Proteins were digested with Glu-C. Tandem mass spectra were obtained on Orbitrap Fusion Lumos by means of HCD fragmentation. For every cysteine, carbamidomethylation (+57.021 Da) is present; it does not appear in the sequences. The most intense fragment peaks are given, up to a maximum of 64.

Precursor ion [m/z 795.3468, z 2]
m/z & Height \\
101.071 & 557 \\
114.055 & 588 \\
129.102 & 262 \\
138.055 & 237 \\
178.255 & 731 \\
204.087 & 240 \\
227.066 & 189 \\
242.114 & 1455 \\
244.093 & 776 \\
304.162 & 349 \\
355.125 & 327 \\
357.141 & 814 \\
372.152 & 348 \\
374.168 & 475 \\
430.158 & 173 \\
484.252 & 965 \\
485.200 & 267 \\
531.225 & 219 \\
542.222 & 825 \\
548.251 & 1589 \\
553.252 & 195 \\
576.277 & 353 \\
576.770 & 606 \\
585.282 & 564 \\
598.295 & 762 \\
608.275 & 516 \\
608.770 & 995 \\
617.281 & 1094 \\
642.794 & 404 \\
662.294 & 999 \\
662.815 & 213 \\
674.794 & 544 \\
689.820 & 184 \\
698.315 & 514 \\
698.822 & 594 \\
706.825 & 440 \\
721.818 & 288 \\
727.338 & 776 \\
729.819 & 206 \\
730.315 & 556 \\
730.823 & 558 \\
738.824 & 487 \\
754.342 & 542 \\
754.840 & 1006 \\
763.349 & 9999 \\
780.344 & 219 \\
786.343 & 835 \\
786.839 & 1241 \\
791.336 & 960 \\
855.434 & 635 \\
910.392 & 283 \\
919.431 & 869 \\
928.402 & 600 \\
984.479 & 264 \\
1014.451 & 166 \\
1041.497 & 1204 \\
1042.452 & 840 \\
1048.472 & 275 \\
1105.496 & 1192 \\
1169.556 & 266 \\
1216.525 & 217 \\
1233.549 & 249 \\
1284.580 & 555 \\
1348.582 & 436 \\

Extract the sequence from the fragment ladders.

The precursor ion (m/z 795.3468, charge 2+) has a neutral mass of 1588.679 Da.

y series, C-terminal residue first, counted from water plus a proton (19.018):
y2 304.162: +285.144 = a gap that could be E + R, or V + W
y4 548.251: +244.089 = a gap that could be D + E, or M(+15.99) + P
y5 662.294: +114.043 = N
y6 791.336: +129.042 = E
y7 919.431: +128.095 = K
y8 1048.472: +129.041 = E
y9 1105.496: +57.024 = G
y10 1233.549: +128.053 = Q
y11 1348.582: +115.033 = D
Delta (MH+ - last y): 241.10 = a gap, left open

In the b series, reading runs from the N-terminus and begins at a proton (1.007):
b1 114.055: +113.048 = A with the terminal +42.01
b2 242.114: +128.059 = Q
b3 357.141: +115.027 = D
b4 485.200: +128.059 = Q
b5 542.222: +57.022 = G
b ion 928.402: +386.180 = a gap, left open
b ion 1042.452: +114.050 = N

These steps get as far as [+42.0106]-AQDQGEKEN<244.089><285.144>, leaving the gaps open.

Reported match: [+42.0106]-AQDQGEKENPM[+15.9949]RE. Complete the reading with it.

The gap of 244.089 is PM[+15.9949], calculated 244.088.
The gap of 285.144 is RE, calculated 285.144.
Whole peptide: calculated 1588.679 Da, measured 1588.679.

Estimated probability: 99%
Annotation: 304.16 is y2, 548.25 is y4, 662.29 is y5, 791.34 is y6, 919.43 is y7, 1048.47 is y8, 1105.50 is y9, 553.25 is y9^2, 1233.55 is y10, 617.28 is y10^2, 1348.58 is y11, 674.79 is y11^2, 738.82 is y12^2, 114.06 is b1, 242.11 is b2, 357.14 is b3, 485.20 is b4, 542.22 is b5, 928.40 is b8, 1042.45 is b9, 721.82 is b12^2, 484.25 is y4-CH4SO, 531.23 is y4-NH3, 598.30 is y5-CH4SO, 727.34 is y6-CH4SO, 855.43 is y7-CH4SO, 984.48 is y8-CH4SO, 1041.50 is y9-CH4SO, 1169.56 is y10-CH4SO, 1216.53 is y10-NH3, 585.28 is y10-CH4SO^2, 608.28 is y10-H2O^2, 608.77 is y10-NH3^2, 1284.58 is y11-CH4SO, 642.79 is y11-CH4SO^2, 706.83 is y12-CH4SO^2, 729.82 is y12-H2O^2, 730.32 is y12-NH3^2, 910.39 is b8-H2O, 1014.45 is a9, 763.35 is precursor-CH4SO^2, 786.34 is precursor-H2O^2, 786.84 is precursor-NH3^2, 244.09 is QD internal, 372.15 is QDQ internal, 430.16 is DQGE internal, 101.07 is imm Q, 730.82 is y12-NH3^2 M+1